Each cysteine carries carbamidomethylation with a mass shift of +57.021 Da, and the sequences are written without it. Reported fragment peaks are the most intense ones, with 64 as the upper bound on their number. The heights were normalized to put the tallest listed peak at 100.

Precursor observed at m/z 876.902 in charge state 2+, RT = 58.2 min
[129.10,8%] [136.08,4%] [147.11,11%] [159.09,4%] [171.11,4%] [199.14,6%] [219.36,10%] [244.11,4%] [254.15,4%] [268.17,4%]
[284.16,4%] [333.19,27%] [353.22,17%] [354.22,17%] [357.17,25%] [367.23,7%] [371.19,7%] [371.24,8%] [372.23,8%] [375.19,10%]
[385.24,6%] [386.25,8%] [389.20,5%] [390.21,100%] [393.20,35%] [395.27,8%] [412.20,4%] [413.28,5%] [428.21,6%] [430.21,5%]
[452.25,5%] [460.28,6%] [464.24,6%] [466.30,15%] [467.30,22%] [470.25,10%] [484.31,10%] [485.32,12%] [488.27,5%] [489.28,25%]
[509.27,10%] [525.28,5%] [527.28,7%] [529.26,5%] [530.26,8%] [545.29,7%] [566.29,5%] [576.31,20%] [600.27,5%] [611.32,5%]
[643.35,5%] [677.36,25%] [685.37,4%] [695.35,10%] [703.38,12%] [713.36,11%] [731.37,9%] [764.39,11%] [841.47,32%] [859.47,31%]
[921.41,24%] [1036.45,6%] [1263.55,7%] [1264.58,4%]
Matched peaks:
921.41 y7
1036.45 y8 +D
600.27 b6-H2O
171.11 a2
136.08 immonium Y
Best candidate: TPYQGAVDPHGEYYR, probability 60%

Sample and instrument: Digested with trypsin. Which fragmentation method? HCD.